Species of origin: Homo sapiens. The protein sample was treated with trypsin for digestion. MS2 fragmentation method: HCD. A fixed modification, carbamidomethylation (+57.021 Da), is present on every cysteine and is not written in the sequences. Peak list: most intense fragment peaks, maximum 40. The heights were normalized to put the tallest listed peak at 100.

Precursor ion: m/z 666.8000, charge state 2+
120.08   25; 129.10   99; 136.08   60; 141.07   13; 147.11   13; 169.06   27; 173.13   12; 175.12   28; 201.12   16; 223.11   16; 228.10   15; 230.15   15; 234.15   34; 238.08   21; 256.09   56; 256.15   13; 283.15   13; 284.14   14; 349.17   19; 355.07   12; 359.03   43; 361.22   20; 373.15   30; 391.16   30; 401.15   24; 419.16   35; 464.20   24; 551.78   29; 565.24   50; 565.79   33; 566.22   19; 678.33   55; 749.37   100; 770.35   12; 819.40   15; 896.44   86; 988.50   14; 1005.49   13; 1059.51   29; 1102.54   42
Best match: (+42.01)-SGSYFALTDDSK
Match probability: 0.90
Mods: acetylation on the N-terminus
Elemental formula: C58H85N13O23
Calculated monoisotopic mass: 1331.5881 Da
Precursor error: -2.0 ppm
Share of listed intensity explained: 60%
From protein: tRNA (guanine-N(7)-)-methyltransferase non-catalytic subunit WDR4 (WDR4, P57081)
Position in protein: 72-83
Order taken from the database: S1-S3
Peak assignments:
120.08  Imm-F
129.10  y1-H2O
136.08  Imm-Y
147.11  y1
169.06  b2-H2O
234.15  y2
256.09  b3-H2O
349.17  y3
419.16  b4-H2O
464.20  y4
565.24  y5
566.22  b5-H2O
678.33  y6
749.37  y7
896.44  y8
1059.51  y9